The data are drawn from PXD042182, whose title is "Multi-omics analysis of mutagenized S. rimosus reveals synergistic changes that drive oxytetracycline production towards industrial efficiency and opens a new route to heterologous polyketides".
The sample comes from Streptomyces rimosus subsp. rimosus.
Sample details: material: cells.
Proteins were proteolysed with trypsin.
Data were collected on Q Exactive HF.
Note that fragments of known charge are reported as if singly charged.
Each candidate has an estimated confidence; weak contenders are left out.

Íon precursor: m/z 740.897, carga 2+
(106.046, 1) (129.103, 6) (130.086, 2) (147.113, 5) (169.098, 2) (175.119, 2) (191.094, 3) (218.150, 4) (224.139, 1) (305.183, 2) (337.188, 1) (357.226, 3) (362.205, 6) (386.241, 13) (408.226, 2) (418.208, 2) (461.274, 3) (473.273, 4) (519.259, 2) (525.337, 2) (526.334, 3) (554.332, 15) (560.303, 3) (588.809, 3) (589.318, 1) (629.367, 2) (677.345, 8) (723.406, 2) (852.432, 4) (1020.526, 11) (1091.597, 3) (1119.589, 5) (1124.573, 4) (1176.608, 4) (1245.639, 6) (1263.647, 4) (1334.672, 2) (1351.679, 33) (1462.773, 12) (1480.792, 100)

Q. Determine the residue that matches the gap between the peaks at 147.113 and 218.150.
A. Subtraction gives 71.037, which matches the residue mass of alanine (A) (71.037).

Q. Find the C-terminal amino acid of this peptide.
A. K = lysine.

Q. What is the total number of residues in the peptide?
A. Number of residues: 15.

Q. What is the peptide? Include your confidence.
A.
1. ISRPHSSSPAVGSAK 99%

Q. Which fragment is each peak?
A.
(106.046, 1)[?] (129.103, 6)[y1-H2O] (130.086, 2)[y1-NH3] (147.113, 5)[y1] (169.098, 2)[?] (175.119, 2)[?] (191.094, 3)[?] (218.150, 4)[y2] (224.139, 1)[?] (305.183, 2)[y3] (337.188, 1)[?] (357.226, 3)[b3] (362.205, 6)[y4] (386.241, 13)[?] (408.226, 2)[?] (418.208, 2)[b8-NH3²⁺] (461.274, 3)[y5] (473.273, 4)[?] (519.259, 2)[?] (525.337, 2)[?] (526.334, 3)[?] (554.332, 15)[?] (560.303, 3)[b11²⁺] (588.809, 3)[b12²⁺] (589.318, 1)[?] (629.367, 2)[y7] (677.345, 8)[?] (723.406, 2)[?] (852.432, 4)[b8] (1020.526, 11)[b10] (1091.597, 3)[a11] (1119.589, 5)[b11] (1124.573, 4)[y12] (1176.608, 4)[b12] (1245.639, 6)[b13-H2O] (1263.647, 4)[b13] (1334.672, 2)[b14] (1351.679, 33)[?] (1462.773, 12)[?] (1480.792, 100)[precursor]

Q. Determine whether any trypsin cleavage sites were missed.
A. No, none.

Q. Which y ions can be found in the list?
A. y1, y2, y3, y4, y5, y7 and y12.

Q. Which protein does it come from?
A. Multifunctional 2-oxoglutarate metabolism enzyme (kgd, A0ABY3YYC2), residues 1251 to 1265.

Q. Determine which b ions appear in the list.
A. b3, b8, b10, b11, b12, b13 and b14.